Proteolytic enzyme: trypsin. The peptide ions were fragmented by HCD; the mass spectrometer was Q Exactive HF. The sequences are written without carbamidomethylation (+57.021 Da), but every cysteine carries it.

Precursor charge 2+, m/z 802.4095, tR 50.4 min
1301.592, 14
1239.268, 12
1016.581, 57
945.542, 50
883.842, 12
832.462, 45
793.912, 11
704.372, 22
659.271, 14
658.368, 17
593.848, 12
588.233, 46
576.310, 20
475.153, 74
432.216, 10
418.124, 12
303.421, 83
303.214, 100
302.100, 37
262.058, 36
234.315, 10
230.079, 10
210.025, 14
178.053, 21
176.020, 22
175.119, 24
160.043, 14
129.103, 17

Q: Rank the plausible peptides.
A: (ac)-MDEGIALKQGTDKR (prob. 99%)

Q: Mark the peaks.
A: 175.119 y1; 303.214 y2; 576.310 y5; 704.372 y6; 832.462 y7; 945.542 y8; 1016.581 y9; 593.848 y11++; 658.368 y12++; 418.124 b3; 475.153 b4; 588.233 b5; 659.271 b6; 1301.592 b12; 302.100 internal-DEG

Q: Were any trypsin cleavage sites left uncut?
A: Uncut after K8 and K13; total 2.

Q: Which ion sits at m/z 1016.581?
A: Identity of m/z 1016.581: y9 - the last 9 residues (ALKQGTDKR), charge 1+.